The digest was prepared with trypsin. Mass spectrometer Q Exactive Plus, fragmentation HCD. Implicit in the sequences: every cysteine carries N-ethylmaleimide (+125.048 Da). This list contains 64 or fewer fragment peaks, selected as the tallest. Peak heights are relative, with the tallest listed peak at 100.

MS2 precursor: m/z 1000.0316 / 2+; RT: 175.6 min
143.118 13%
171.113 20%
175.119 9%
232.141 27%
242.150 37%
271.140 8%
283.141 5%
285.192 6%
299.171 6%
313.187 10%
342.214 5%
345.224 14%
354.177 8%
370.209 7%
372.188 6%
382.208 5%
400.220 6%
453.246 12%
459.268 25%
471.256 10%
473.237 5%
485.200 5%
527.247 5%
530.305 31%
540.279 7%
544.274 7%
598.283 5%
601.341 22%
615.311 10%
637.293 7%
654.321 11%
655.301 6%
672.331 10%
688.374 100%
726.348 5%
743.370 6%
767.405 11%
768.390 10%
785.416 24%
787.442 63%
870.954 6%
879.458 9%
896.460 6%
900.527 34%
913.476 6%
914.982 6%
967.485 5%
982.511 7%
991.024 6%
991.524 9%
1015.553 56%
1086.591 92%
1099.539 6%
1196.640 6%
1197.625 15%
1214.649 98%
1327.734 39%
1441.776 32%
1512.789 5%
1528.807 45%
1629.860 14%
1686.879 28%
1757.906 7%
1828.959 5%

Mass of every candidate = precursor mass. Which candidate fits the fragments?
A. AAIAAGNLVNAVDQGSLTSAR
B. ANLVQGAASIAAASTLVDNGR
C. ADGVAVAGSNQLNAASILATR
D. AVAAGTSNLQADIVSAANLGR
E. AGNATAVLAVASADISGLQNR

Candidate D. Matched b and y ions stand at 1 for A, 3 for B, 1 for C, 30 for D and 3 for E.

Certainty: 0.99
Fragment matches: y(7) 688.37; y(12) 1214.65; y(11) 1086.59; y(8) 787.44; y(10) 1015.55; y(15) 1528.81; y(13) 1327.73; b(3) 242.15; y(9) 900.53; y(14) 1441.78; y(5) 530.31; y(17) 1686.88; y(2) 232.14; y(4) 459.27; b(9) 785.42; y(6) 601.34; b(2) 171.11; y(12)-17 1197.63; y(3) 345.22; y(16) 1629.86; a(2) 143.12; b(6)-18 453.25; b(8)-18 654.32; b(9)-18 767.41; b(8) 672.33; b(4) 313.19; b(9)-17 768.39; b(6) 471.26; y(18)^2+ 879.46; prec-17^2+ 991.52; y(1) 175.12; y(18) 1757.91; b(5) 370.21; b(7)-18 540.28; y(12)-18 1196.64; b(10) 913.48; y(19)^2+ 914.98; b(8)-17 655.30; prec-18^2+ 991.02; internal ANL 299.17; b(12) 1099.54; a(4) 285.19; y(18)-17^2+ 870.95; y(19) 1828.96; a(5) 342.21; b(11)-17 967.49